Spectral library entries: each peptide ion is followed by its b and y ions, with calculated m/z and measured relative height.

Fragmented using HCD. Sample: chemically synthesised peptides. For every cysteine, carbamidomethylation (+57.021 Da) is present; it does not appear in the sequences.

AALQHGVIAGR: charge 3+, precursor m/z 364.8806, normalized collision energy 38
1. 143.081 16% = b2
2. 175.119 22% = y1
3. 232.140 9% = y2
4. 303.178 28% = y3
5. 355.209 25% = y7++
6. 416.262 35% = y4
7. 515.330 18% = y5
8. 572.352 100% = y6
9. 709.410 33% = y7

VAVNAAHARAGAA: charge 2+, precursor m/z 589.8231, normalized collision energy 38
1. 161.092 3% = y2
2. 171.113 82% = b2
3. 270.181 11% = b3
4. 289.151 2% = y4
5. 327.178 24% = y7++
6. 362.696 16% = y8++
7. 384.224 6% = b4
8. 398.215 15% = y9++
9. 445.252 19% = y5
10. 445.751 3% = b9++
11. 455.236 34% = y10++
12. 481.270 2% = b10++
13. 504.770 27% = y11++
14. 509.781 4% = b11++
15. 516.289 48% = y6
16. 526.298 2% = b6
17. 540.289 17% = y12++
18. 545.299 3% = b12++
19. 653.348 86% = y7
20. 663.357 4% = b7
21. 724.385 83% = y8
22. 795.422 56% = y9
23. 909.465 100% = y10
24. 1008.533 29% = y11
25. 1079.570 8% = y12

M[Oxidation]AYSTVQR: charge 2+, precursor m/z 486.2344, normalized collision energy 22
1. 175.119 14% = y1
2. 219.080 65% = b2
3. 303.178 11% = y2
4. 377.198 4% = y6++
5. 382.143 44% = b3
6. 402.246 13% = y3
7. 469.175 5% = b4
8. 503.294 19% = y4
9. 590.326 86% = y5
10. 753.389 100% = y6
11. 797.350 3% = b7
12. 824.426 15% = y7

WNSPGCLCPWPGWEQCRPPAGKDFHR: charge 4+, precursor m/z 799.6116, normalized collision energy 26
1. 175.119 15% = y1
2. 301.130 13% = b2
3. 388.162 10% = b3
4. 459.246 13% = y3
5. 512.770 5% = y9++
6. 646.644 27% = y16+++
7. 670.836 4% = y11++
8. 734.865 10% = y12++
9. 759.390 3% = y6
10. 799.386 10% = y13++
11. 815.350 4% = b7
12. 892.426 7% = y14++
13. 920.937 18% = y15++
14. 969.463 100% = y16++
15. 975.381 12% = b8
16. 1062.503 3% = y17++
17. 1111.029 19% = y18++
18. 1191.044 3% = y19++

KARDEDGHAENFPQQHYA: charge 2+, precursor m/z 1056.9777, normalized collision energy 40
1. 253.118 13% = y2
2. 356.240 8% = b3
3. 390.177 51% = y3
4. 471.267 20% = b4
5. 490.731 21% = b9++
6. 518.236 7% = y4
7. 555.252 17% = b10++
8. 600.310 13% = b5
9. 612.274 54% = b11++
10. 685.808 36% = b12++
11. 715.337 100% = b6
12. 734.334 11% = b13++
13. 743.347 28% = y6
14. 772.358 12% = b7
15. 798.363 11% = b14++
16. 862.393 5% = b15++
17. 890.416 5% = y7
18. 909.417 21% = b8
19. 930.922 6% = b16++
20. 980.454 11% = b9
21. 1109.497 12% = b10
22. 1223.540 16% = b11
23. 1370.608 9% = b12

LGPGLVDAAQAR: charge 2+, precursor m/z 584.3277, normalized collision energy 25
1. 171.113 1% = b2
2. 175.119 1% = y1
3. 246.156 1% = y2
4. 268.166 3% = b3
5. 325.187 5% = b4
6. 374.215 2% = y3
7. 422.238 1% = y8++
8. 438.271 10% = b5
9. 445.252 3% = y4
10. 450.749 1% = y9++
11. 499.275 100% = y10++
12. 516.289 7% = y5
13. 527.786 22% = y11++
14. 537.340 7% = b6
15. 631.316 21% = y6
16. 652.366 1% = b7
17. 723.404 1% = b8
18. 730.384 26% = y7
19. 794.441 1% = b9
20. 843.468 4% = y8
21. 900.490 5% = y9
22. 922.499 1% = b10
23. 993.536 1% = b11
24. 997.543 1% = y10
25. 1054.564 1% = y11